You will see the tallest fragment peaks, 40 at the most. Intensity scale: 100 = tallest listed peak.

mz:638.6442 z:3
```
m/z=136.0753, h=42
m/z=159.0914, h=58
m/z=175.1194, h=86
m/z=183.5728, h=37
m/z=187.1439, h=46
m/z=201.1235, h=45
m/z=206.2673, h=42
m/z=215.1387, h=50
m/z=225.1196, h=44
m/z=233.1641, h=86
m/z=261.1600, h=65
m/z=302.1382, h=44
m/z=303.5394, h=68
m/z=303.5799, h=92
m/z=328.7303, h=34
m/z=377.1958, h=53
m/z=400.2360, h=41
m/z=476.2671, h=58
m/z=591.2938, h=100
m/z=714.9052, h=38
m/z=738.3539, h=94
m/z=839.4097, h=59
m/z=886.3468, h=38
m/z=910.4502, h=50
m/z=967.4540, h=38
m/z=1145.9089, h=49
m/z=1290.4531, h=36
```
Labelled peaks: y1 = 175.12 | y3 = 377.20 | y4 = 476.27 | y5 = 591.29 | y6 = 738.35 | y7 = 839.41 | y8 = 910.45 | y9 = 967.45 | b2 = 261.16 | a2 = 233.16 | internal SI = 201.12 | imm(W) = 159.09
Call: LFSIENWGGATFDVAMR [very high, 99%]
PTMs: none; Matched intensity: 53%; Backbone bonds with an ion: 9 of 16; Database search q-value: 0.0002; From protein: Pyruvate carboxylase, mitochondrial (PC, Q29RK2); Position in protein: 601-617

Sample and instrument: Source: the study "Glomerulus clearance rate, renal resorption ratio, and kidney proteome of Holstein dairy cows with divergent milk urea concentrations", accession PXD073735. Sample source (organism): Bos taurus. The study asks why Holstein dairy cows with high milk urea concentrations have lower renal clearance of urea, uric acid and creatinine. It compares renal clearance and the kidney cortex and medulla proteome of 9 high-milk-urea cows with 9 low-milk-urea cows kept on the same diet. Conditions of this sample: strain: German Holstein; material: kidney cortex and medulla; medium: total mixed ration, 15% crude protein. Protease for the digest: trypsin. The instrument used was Q Exactive HF.